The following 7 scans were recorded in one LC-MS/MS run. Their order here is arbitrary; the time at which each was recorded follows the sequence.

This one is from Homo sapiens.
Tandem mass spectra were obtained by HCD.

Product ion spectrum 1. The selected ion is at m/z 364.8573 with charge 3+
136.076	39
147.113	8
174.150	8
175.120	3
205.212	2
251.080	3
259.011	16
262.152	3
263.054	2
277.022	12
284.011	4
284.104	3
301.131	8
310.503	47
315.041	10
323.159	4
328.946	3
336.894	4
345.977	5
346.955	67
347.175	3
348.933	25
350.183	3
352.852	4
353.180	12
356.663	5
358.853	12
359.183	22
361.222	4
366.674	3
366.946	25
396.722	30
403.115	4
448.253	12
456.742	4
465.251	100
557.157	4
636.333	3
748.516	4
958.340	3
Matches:
#1 YHRSTSVSR 0.99
Interpreted peaks: y1 = 175.12 | y2 = 262.15 | y3 = 361.22 | y4 = 448.25 | y6 = 636.33 | y7(2+) = 396.72 | y8(2+) = 465.25 | y8(3+) = 310.50 | b2 = 301.13 | b5(2+) = 323.16 | b6(2+) = 366.67 | y8-NH3(2+) = 456.74 | prec-H2O(3+) = 358.85 | prec-NH3(3+) = 359.18 | imm(Y) = 136.08
tR = 24.2 min

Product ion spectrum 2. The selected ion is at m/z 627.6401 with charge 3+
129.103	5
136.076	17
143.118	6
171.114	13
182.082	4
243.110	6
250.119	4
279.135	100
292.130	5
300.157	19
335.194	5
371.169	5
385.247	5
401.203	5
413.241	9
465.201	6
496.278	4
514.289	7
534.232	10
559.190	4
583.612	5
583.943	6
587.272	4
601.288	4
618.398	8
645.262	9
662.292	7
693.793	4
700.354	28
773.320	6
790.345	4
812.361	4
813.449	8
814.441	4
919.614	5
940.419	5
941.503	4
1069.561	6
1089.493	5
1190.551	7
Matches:
#1 VAEITGEIQQYQNQPY 0.99
Interpreted peaks: y1 = 182.08 | y2 = 279.14 | y6 = 812.36 | y7 = 940.42 | b2 = 171.11 | b3 = 300.16 | b4 = 413.24 | b5 = 514.29 | b7 = 700.35 | b9 = 941.50 | b10 = 1069.56 | b5-H2O = 496.28 | a2 = 143.12 | a4 = 385.25 | int QN = 243.11 | int QY = 292.13 | int QNQ = 371.17 | int EITG = 401.20 | int QYQN = 534.23 | imm(Y) = 136.08
tR = 47.8 min

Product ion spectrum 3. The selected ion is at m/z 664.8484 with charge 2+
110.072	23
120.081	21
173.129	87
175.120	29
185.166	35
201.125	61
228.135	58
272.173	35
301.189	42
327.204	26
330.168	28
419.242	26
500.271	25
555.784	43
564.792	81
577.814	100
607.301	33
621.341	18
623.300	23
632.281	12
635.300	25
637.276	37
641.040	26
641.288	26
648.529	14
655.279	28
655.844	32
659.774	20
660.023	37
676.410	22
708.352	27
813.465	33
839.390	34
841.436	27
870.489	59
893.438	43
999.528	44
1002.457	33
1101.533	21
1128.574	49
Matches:
#1 SLEEGHYVIGPK 0.99
Interpreted peaks: y3 = 301.19 | y6 = 676.41 | y7 = 813.47 | y8 = 870.49 | y9 = 999.53 | y9(2+) = 500.27 | y10 = 1128.57 | y10(2+) = 564.79 | b2 = 201.13 | b3 = 330.17 | y10-H2O(2+) = 555.78 | a2 = 173.13 | prec-H2O(2+) = 655.84 | imm(H) = 110.07
tR = 36.6 min

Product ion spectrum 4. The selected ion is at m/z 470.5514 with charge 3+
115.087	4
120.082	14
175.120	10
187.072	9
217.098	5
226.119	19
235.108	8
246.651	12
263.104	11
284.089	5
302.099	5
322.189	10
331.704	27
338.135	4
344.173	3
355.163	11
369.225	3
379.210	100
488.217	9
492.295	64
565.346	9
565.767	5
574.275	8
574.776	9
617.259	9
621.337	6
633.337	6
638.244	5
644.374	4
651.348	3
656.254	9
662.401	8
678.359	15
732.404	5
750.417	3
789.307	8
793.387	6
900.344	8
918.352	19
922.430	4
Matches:
#1 FDPQEDGELGFR 0.99
Interpreted peaks: y1 = 175.12 | y2 = 322.19 | y3 = 379.21 | y4 = 492.30 | y4(2+) = 246.65 | y5 = 621.34 | y6 = 678.36 | y7 = 793.39 | y8 = 922.43 | y10(2+) = 574.28 | b2 = 263.10 | b4 = 488.22 | b5 = 617.26 | b7 = 789.31 | b8 = 918.35 | y10-NH3(2+) = 565.77 | b8-H2O = 900.34 | a2 = 235.11 | int GE = 187.07 | int PQ = 226.12 | int EDG-H2O = 284.09 | int EDG = 302.10 | int PQE = 355.16 | int PQEDGE = 656.25 | imm(F) = 120.08 | y10(2+) iso1 = 574.78
tR = 44.9 min

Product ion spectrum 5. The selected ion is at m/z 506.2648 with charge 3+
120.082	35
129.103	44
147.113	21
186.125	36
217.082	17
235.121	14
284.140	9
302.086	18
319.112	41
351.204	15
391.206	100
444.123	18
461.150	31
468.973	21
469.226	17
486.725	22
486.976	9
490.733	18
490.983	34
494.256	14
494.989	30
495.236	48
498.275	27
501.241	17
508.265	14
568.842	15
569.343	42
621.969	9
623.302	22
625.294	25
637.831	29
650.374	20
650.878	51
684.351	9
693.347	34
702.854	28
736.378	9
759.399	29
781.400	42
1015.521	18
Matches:
#1 IEMKPHPWFFGK 0.99
Interpreted peaks: y1 = 147.11 | y3 = 351.20 | y4 = 498.28 | y5 = 684.35 | y6 = 781.40 | y6(2+) = 391.21 | y8 = 1015.52 | y8(2+) = 508.27 | y10(2+) = 637.83 | b6 = 736.38 | y1-H2O = 129.10 | y2-H2O = 186.13 | y11-H2O(2+) = 693.35 | int MKPH = 494.26 | imm(F) = 120.08
tR = 52.9 min

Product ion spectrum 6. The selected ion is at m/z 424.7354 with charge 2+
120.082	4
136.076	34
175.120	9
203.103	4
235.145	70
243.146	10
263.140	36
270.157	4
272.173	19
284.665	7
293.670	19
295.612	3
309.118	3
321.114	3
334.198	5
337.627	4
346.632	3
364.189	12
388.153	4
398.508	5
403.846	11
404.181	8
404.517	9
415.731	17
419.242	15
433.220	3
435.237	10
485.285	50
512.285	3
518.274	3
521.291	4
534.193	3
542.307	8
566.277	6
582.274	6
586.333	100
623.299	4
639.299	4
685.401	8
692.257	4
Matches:
#1 YVTPVNR 0.90
Interpreted peaks: y1 = 175.12 | y4 = 485.29 | y4(2+) = 243.15 | y5 = 586.33 | y5(2+) = 293.67 | y6 = 685.40 | b2 = 263.14 | b3 = 364.19 | y5-H2O(2+) = 284.67 | y6-H2O(2+) = 334.20 | a2 = 235.15 | prec-H2O(2+) = 415.73 | imm(Y) = 136.08
tR = 28.5 min

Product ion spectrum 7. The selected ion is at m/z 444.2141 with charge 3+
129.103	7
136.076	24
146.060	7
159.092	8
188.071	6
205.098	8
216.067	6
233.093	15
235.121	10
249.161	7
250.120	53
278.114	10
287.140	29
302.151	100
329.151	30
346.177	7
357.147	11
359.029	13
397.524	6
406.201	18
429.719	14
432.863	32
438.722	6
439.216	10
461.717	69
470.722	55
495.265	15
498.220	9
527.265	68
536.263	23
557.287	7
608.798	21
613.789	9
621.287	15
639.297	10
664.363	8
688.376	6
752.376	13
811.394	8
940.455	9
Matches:
#1 NYIEM[Oxidation]KPHPW 0.99
Interpreted peaks: y1 = 205.10 | y2 = 302.15 | y4 = 536.26 | y5 = 664.36 | y6 = 811.39 | y6(2+) = 406.20 | y7(2+) = 470.72 | y8(2+) = 527.27 | y9(2+) = 608.80 | b2 = 278.11 | y7-CH4SO(2+) = 438.72 | y7-H2O(2+) = 461.72 | y8-CH4SO(2+) = 495.27 | a2 = 250.12 | int PH = 235.12 | imm(Y) = 136.08 | imm(W) = 159.09
tR = 38.5 min